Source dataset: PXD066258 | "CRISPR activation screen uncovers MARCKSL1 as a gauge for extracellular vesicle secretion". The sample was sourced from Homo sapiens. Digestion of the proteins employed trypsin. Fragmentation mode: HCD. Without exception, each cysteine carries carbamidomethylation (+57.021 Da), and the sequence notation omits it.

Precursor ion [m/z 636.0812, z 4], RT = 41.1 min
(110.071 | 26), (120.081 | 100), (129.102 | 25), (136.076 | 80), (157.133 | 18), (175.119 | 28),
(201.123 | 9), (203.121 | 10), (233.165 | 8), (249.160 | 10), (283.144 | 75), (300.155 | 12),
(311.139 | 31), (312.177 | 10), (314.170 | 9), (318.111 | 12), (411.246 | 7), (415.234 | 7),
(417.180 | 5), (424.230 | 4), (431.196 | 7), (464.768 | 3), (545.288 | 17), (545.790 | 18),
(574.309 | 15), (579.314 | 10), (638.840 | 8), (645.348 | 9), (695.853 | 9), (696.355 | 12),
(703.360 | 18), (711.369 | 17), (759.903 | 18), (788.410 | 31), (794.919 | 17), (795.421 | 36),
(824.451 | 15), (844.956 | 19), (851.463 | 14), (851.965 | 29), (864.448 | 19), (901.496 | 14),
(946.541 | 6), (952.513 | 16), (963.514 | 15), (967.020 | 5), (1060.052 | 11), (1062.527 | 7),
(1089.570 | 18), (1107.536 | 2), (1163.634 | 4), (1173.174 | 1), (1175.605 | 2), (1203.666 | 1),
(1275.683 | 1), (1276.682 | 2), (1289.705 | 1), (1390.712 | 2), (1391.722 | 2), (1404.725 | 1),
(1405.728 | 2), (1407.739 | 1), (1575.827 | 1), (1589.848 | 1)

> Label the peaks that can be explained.
* 110.071 = immonium H
* 120.081 = immonium F
* 136.076 = immonium Y
* 175.119 = y_1
* 201.123 = internal-SI
* 283.144 = a_2
* 300.155 = internal-IGE
* 311.139 = b_2
* 312.177 = y_2
* 318.111 = internal-GEM
* 411.246 = y_3
* 415.234 = internal-MVLA
* 417.180 = internal-GEMV
* 431.196 = internal-IGEM
* 545.288 = y_8++
* 545.790 = y_8++ isotope
* 574.309 = y_4
* 645.348 = y_10++
* 711.369 = y_5
* 794.919 = y_13++
* 824.451 = y_6
* 851.463 = y_14++
* 851.965 = y_14++ isotope
* 952.513 = y_7
* 1089.570 = y_8
* 1404.725 = y_11
* 1405.728 = y_11 isotope

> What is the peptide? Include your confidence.
1) FYIGEMVLAIDSIHQLHYVHR | firm

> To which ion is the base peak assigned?
Ion immonium F is the peak at m/z 120.081: the immonium ion of phenylalanine.

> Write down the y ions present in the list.
y1, y2, y3, y4, y5, y6, y7, y8, y10, y11, y13 and y14.